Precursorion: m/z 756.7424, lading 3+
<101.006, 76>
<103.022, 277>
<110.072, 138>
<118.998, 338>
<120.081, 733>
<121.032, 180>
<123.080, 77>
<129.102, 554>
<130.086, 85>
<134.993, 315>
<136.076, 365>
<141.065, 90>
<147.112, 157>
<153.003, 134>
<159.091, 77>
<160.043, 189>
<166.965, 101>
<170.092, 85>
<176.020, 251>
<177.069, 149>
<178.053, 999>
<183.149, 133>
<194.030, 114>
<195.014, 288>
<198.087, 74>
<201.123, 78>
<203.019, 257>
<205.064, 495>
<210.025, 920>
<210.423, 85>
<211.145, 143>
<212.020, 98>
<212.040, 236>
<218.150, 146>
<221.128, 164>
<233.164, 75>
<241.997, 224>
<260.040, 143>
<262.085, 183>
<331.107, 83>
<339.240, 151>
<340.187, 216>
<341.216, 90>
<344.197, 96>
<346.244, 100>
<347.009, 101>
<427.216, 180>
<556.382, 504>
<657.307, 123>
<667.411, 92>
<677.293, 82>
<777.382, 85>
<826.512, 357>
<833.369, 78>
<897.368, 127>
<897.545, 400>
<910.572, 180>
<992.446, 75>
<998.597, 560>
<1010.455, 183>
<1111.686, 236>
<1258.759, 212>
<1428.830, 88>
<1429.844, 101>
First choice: M[Oxidation]GGSSGALYGLFLTAAAQPLKAK 0.99
Mods: oxidation on M1 | Chemical formula: C102H166N26O30S | Mass error: +3.1 ppm | Cleavages seen: 14 of 22 | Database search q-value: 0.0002 | Taxon: Mus musculus | Precursor neutral mass: 2267.205 Da
Interpreted peaks:
120.081: imm(F)
129.102: y1-H2O
130.086: y1-NH3
136.076: imm(Y)
141.065: b2-CH4SO
147.112: y1
177.069: a2
183.149: PL-CO internal
198.087: b3-CH4SO
201.123: y2-NH3
205.064: b2
211.145: PL internal
218.150: y2
262.085: b3
331.107: b4-H2O
339.240: PLK internal
346.244: y3
556.382: y5
667.411: y6-NH3
677.293: b8
826.512: y8
897.368: b10
897.545: y9
992.446: b11-H2O
998.597: y10
1010.455: b11
1111.686: y11
1258.759: y12
1428.830: y14
1429.844: y14 M+1

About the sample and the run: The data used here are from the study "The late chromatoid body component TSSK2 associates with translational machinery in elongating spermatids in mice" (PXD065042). Sample organism: Mus musculus. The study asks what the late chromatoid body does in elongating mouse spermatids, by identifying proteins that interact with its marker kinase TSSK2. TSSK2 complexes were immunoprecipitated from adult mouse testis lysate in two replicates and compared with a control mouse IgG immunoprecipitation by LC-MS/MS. For digestion, trypsin was used. Spectra were recorded on Q Exactive HF using HCD fragmentation.